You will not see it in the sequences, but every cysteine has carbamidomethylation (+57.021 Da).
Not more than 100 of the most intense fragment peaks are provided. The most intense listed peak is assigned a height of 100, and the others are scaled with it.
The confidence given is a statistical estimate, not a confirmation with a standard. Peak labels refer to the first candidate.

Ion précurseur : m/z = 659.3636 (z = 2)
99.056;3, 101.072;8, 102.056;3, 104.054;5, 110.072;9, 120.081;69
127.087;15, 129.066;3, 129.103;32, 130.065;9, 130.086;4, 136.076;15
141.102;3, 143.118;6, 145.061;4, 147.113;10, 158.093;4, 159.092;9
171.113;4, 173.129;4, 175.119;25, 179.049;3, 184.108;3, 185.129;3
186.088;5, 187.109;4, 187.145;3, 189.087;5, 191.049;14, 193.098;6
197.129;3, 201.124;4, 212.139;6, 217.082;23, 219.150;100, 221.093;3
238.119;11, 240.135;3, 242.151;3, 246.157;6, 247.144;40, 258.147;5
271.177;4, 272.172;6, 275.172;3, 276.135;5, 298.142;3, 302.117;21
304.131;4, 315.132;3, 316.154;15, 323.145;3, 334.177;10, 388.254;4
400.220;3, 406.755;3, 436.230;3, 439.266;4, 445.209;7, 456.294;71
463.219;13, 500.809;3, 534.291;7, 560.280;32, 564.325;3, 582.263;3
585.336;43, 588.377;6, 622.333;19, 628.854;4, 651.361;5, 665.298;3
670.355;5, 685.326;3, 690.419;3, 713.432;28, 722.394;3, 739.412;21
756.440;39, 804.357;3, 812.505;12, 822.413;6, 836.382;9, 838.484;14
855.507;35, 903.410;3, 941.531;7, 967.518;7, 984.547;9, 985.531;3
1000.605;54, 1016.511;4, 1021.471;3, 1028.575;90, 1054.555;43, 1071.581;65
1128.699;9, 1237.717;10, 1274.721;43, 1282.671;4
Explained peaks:
mz,ion
102.056,imm. E
120.081,imm. F
158.093,y1-17
175.119,y1
185.129,int. AL
187.109,int. VS
189.087,int. SE-28
217.082,int. SE
219.150,a2
247.144,b2
271.177,y2-17
298.142,int. EPA
334.177,b3
400.220,int. EVK(+43.01)
439.266,y4-17
445.209,b4-18
456.294,y4
463.219,b4
585.336,y5
739.412,y6-17
756.440,y6
838.484,y7-17
855.507,y7
967.518,y8-17
984.547,y8
1054.555,y9-17
1071.581,y9
Best candidate: FVSEVK(+43.01)EPALR
Confidence: fairly high, 90%
Mods: carbamylation on K6
Calculated monoisotopic mass: 1316.7089 Da
Precursor error: +2.9 ppm
Backbone bonds with an ion: 7 of 10
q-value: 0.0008
Source protein: Na(+)-translocating NADH-quinone reductase subunit F (nqrF, A0AAW6NN92)
Protein's organism: Enterobacter cloacae
Neutral mass: 1316.713 Da
Order not shown by the fragments: F1-V2, P8-L10

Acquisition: Organism: Enterobacter cloacae. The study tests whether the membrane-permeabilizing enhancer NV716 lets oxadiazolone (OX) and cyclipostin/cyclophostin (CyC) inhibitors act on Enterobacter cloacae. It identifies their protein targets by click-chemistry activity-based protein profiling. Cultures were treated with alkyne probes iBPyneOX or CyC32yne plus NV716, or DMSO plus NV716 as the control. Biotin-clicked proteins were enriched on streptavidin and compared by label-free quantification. The sample: strain: ATCC 23355; material: cell lysate; extract: streptavidin enrichment of click-labelled proteins. Protein cleavage by trypsin. Instrument: Q Exactive Plus. Peaks come from MaxQuant's processed lists, in which most multiply charged fragments are given as 1+.